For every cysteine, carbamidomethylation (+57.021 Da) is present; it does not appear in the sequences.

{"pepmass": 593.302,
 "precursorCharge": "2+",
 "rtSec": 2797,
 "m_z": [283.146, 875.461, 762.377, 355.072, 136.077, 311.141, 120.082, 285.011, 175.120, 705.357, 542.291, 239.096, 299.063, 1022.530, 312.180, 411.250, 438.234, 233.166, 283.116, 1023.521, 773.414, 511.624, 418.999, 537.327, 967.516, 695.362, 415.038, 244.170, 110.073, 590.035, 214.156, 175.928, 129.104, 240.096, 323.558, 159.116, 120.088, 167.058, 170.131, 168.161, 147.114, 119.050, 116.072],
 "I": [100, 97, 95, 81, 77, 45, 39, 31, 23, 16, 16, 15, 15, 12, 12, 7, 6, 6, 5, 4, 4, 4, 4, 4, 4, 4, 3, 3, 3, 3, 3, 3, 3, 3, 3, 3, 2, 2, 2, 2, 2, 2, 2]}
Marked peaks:
y1 +R: 175.12
y2 +H: 312.18
y3 +V: 411.25
y4 +M: 542.29
y5 +Y: 705.36
y6 +G: 762.38
y7 +L: 875.46
y7++: 438.23
y8 +F: 1022.53
b2 +YF: 311.14
a2: 283.15
imm H: 110.07
imm F: 120.08
imm Y: 136.08
Candidate peptides: {"YFLGYMVHR": 0.99}
Formula: C57H80N14O12S
Calculated monoisotopic mass: 1184.5801 Da
Backbone bonds with an ion: 8 of 8
Protein's organism: Homo sapiens
Measured neutral mass: 1184.589 Da

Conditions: The sample under study is from Homo sapiens. Which fragmentation method? HCD.